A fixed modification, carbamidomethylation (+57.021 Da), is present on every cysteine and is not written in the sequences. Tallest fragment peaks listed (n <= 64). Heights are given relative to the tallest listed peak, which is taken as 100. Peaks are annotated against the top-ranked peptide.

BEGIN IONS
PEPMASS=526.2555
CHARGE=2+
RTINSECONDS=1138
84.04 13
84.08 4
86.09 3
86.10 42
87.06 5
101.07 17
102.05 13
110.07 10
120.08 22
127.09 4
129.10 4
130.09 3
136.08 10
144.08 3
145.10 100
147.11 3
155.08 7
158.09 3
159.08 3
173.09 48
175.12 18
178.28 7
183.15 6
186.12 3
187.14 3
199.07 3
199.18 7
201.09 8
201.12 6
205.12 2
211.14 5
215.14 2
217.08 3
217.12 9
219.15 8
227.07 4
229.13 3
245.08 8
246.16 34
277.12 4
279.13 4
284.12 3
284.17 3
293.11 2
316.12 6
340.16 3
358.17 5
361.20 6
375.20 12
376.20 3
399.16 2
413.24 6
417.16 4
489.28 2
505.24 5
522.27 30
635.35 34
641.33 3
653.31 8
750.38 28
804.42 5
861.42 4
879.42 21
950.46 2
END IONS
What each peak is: [(145.10, "a2"), (173.09, "b2"), (86.10, "imm. L/I"), (246.16, "y2"), (635.35, "y5"), (522.27, "y4"), (750.38, "y6"), (120.08, "imm. F"), (879.42, "y7"), (175.12, "y1"), (102.05, "imm. E"), (84.04, "imm. E-H2O"), (375.20, "y3"), (201.09, "int AE"), (245.08, "int ED"), (155.08, "b2-H2O"), (316.12, "int AED"), (358.17, "y3-NH3"), (505.24, "y4-NH3"), (227.07, "int ED-H2O"), (417.16, "b4"), (277.12, "int FE"), (861.42, "y7-H2O"), (217.08, "int ED-CO"), (158.09, "y1-NH3"), (229.13, "y2-NH3"), (284.12, "b3-H2O"), (950.46, "y8"), (399.16, "b4-H2O")]
Suggested sequence: TAEDLFEAR - 99%
Mods: none; Molecular formula: C45H70N12O17; Precursor error: -1.7 ppm; Share of listed intensity explained: 74%; Bond coverage: 8 of 8; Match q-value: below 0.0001; Protein: Plectin (PLEC, Q15149); Location: 3785-3793; Precursor neutral mass: 1050.496 Da; Residues whose order the peaks leave open: none

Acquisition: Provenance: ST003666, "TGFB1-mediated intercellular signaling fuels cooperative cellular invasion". Taxonomy: Homo sapiens. The sample: material: conditioned medium; strain: leader subpopulation. Digest: trypsin. Precursors were fragmented using HCD; instrument: Thermo Orbitrap Fusion Lumos Tribrid.